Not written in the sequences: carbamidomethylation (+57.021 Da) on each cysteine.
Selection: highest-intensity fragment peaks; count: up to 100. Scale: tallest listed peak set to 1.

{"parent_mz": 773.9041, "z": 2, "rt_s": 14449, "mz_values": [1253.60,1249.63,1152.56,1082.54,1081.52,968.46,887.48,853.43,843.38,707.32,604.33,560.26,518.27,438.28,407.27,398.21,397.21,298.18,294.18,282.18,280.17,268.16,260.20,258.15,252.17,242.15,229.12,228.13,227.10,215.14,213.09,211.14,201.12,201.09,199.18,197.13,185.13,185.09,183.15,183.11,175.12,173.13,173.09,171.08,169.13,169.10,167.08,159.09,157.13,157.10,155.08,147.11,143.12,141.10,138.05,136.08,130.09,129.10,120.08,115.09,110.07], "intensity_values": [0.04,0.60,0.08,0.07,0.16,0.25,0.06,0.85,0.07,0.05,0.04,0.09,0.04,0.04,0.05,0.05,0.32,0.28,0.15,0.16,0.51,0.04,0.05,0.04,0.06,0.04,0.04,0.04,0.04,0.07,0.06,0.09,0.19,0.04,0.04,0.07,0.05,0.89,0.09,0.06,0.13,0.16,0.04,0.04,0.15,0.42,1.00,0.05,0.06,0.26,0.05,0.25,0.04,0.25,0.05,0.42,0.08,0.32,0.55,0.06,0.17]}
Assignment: PSLPALDPMSMLFK [confident]
Formula: C71H115N15O19S2; Theoretical neutral mass: 1545.7935 Da; Precursor mass error: +0.1 ppm; Explained intensity: 77%; Residues the ladder does not order: P1-S2, P4-L6, P8-M11
Fragment annotation: b2-H2O (167.08), b2 (185.09), y7 (853.43), y11 (1249.63), F immonium (120.08), b3-H2O (280.17), internal PA (169.10), y1-H2O (129.10), internal PALD (397.21), b3 (298.18), a2 (157.10), y1 (147.11), y8 (968.46), internal PA-CO (141.10), internal SL (201.12), internal SL-CO (173.13), internal LPA (282.18), y2 (294.18), internal LP-CO (183.15), internal PMSML (560.26), internal LP (211.14), y1-NH3 (130.09), internal DP (213.09), internal SL-H2O (183.11), internal AL-CO (157.13), y3 (407.27), internal AL (185.13), internal LD (229.12)

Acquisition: The sample was obtained from Homo sapiens. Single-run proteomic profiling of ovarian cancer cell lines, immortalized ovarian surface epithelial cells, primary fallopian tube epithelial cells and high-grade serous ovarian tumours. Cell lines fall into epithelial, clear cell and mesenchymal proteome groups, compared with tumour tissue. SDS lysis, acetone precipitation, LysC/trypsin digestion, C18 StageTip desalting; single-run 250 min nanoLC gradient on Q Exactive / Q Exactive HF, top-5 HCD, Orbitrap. Recorded for this sample: material: cell line; strain: HEYA8. The enzyme used for digestion was trypsin. Precursors were fragmented using HCD.